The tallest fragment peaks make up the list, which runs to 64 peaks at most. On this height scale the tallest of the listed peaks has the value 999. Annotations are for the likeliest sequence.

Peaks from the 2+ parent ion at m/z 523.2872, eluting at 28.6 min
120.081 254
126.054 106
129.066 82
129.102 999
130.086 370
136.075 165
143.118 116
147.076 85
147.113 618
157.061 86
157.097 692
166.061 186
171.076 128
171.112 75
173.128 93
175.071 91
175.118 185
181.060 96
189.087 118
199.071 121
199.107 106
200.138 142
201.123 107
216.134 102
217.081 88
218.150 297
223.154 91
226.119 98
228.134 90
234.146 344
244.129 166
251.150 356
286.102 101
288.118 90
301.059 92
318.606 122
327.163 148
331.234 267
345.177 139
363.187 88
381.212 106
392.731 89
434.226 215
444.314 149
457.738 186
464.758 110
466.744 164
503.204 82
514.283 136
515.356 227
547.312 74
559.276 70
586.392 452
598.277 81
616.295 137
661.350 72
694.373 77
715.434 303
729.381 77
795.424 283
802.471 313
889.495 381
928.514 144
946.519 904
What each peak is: 147.113 -> y1 +K, 381.212 -> y3 +SF, 694.373 -> y6 +VVD, 795.424 -> y7 +T, 466.744 -> y8²⁺ +H, 251.150 -> b2 +LH, 129.102 -> y1-H2O, 130.086 -> y1-NH3, 457.738 -> y8-H2O²⁺, 223.154 -> a2, 514.283 -> parent-H2O²⁺, 120.081 -> imm F
Peptide: LHTVVDSFK
Confidence: 98%
Other candidates: -
Formula: C48H76N12O14
Calculated mass: 1044.5604 Da
Precursor error: -0.5 ppm
Share of listed intensity explained: 29%
Protein: PsbP-like protein 1, chloroplastic (PPL1, P82538)
Residues: 219-227
Precursor neutral mass: 1044.560 Da
Residues the ladder does not order: V4-D6, S7-F8

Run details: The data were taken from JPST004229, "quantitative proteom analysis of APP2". Sample species: Arabidopsis thaliana. The study examines how Rubisco large subunit (RbcL) in Arabidopsis is processed at its N-terminus by chloroplast aminopeptidases (MetAP1C, AMPP2) and the acetyltransferase GNAT7. It asks how disrupting this pathway affects Rubisco assembly, stimulation and stability. This dataset is a quantitative proteome analysis related to AMPP2. Digestion: trypsin. Instrument: Orbitrap Exploris 480 (fragmentation by HCD).